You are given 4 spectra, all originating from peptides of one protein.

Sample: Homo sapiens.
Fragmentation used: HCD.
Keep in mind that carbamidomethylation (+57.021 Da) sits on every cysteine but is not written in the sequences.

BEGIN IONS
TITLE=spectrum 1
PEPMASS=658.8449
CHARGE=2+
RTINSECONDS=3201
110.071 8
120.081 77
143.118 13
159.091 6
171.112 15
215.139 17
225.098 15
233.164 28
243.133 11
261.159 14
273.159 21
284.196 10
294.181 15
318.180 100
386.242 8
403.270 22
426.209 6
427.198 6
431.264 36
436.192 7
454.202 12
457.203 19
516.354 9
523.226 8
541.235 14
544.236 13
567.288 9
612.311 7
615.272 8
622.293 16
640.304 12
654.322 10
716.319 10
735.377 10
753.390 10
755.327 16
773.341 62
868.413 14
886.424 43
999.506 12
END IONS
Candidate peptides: {"GLFILGTASHSVD": 0.99}
Fragment ions: 110.071 (imm. H), 120.081 (imm. F), 143.118 (a2), 171.112 (b2), 225.098 (int SH), 233.164 (int LF-CO), 261.159 (int LF), 284.196 (int ILG), 318.180 (b3), 403.270 (a4), 431.264 (b4), 457.203 (y4), 544.236 (y5), 615.272 (y6), 716.319 (y7), 755.327 (y8-H2O), 773.341 (y8), 868.413 (y9-H2O), 886.424 (y9), 999.506 (y10)

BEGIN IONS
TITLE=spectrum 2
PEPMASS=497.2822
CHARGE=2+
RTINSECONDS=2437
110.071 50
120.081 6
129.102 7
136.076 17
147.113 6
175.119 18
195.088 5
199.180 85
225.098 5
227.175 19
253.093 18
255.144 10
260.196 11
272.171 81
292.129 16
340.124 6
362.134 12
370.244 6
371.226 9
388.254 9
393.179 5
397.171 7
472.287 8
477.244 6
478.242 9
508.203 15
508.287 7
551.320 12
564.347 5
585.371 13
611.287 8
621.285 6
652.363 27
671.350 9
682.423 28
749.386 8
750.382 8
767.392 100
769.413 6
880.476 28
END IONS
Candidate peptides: {"LLDTYQLK": 0.99}
Fragment ions: 129.102 (y1-H2O), 136.076 (imm. Y), 147.113 (y1), 199.180 (a2), 227.175 (b2), 260.196 (y2), 292.129 (int YQ), 370.244 (y3-H2O), 371.226 (y3-NH3), 388.254 (y3), 393.179 (int TYQ), 508.203 (int DTYQ), 551.320 (y4), 652.363 (y5), 749.386 (y6-H2O), 767.392 (y6), 880.476 (y7)

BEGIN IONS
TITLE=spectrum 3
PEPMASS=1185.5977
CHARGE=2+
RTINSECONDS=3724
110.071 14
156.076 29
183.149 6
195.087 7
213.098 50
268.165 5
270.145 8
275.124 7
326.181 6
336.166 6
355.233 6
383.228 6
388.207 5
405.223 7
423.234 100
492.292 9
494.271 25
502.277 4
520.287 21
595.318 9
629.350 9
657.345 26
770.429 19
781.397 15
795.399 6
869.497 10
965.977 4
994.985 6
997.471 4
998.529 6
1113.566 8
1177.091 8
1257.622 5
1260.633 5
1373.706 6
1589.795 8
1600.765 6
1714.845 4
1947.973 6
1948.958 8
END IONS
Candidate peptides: {"PTAIHHIVEDFLTDWTAPIGH": 0.99}
Fragment ions: 110.071 (imm. H), 156.076 (y1), 195.087 (y2-H2O), 213.098 (y2), 268.165 (int PIG), 270.145 (b3), 275.124 (int HH), 326.181 (y3), 355.233 (a4), 383.228 (b4), 388.207 (int IHH), 405.223 (y4-H2O), 423.234 (y4), 492.292 (a5), 494.271 (y5), 502.277 (b5-H2O), 520.287 (b5), 595.318 (y6), 629.350 (a6), 657.345 (b6), 770.429 (b7), 781.397 (y7), 795.399 (b14^2), 869.497 (b8), 997.471 (y9), 1113.566 (b10), 1177.091 (precursor-NH3^2), 1257.622 (y11), 1260.633 (b11), 1373.706 (b12), 1589.795 (b14), 1600.765 (y14)

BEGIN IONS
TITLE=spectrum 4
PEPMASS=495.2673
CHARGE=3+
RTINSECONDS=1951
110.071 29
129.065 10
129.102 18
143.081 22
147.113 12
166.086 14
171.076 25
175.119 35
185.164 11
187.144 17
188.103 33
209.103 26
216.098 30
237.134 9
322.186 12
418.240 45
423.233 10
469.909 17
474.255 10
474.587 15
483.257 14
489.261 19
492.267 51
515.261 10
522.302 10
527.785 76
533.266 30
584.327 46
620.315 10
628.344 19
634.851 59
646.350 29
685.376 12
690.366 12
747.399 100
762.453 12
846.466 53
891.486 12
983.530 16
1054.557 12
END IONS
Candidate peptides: {"NTTIAHVTLDKDR": 0.99}
Fragment ions: 110.071 (imm. H), 175.119 (y1), 188.103 (a2), 209.103 (int AH), 216.098 (b2), 237.134 (int HV), 322.186 (int IAH), 418.240 (y3), 423.233 (int TIAH), 483.257 (b5-H2O), 489.261 (precursor-H2O^3), 492.267 (y8^2), 515.261 (y4-H2O), 527.785 (y9^2), 533.266 (y4), 584.327 (y10^2), 620.315 (b6-H2O), 628.344 (y5-H2O), 634.851 (y11^2), 646.350 (y5), 685.376 (y12^2), 747.399 (y6), 846.466 (y7), 983.530 (y8), 1054.557 (y9)

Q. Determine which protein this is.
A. FAD-dependent oxidoreductase domain-containing protein 2 (FOXRED2, Q8IWF2).

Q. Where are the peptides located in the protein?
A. NTTIAHVTLDKDR (143-155), LLDTYQLK (266-273), GLFILGTASHSVD (378-390), PTAIHHIVEDFLTDWTAPIGH (557-577).

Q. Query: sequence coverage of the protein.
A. 55 of the 684 residues, or 8%.